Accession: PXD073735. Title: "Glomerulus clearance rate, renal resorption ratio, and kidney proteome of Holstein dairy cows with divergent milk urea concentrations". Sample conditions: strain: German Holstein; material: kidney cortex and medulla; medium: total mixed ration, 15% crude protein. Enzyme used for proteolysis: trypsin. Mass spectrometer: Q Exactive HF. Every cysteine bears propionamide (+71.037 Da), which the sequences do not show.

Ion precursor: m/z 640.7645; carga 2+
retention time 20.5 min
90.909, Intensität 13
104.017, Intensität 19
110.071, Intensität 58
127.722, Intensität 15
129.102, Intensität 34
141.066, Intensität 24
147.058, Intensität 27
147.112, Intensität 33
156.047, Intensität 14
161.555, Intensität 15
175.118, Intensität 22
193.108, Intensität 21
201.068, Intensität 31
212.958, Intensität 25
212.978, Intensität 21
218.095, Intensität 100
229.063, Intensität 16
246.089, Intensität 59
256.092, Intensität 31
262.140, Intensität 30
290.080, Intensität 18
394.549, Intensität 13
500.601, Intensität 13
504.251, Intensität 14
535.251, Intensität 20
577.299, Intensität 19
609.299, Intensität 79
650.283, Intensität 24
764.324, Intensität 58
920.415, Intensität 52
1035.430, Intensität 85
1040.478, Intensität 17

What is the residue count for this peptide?
11 residues long.

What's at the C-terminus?
Lysine [K].

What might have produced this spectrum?
ACDGVNDCVDK
Confidence in the match: firm, 99%

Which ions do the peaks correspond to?
147.112 (y1) | 262.140 (y2) | 535.251 (y4) | 650.283 (y5) | 764.324 (y6) | 920.415 (y8) | 1035.430 (y9) | 246.089 (b2) | 129.102 (y1-H2O) | 218.095 (a2) | 290.080 (internal-CD)

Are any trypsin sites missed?
None were missed.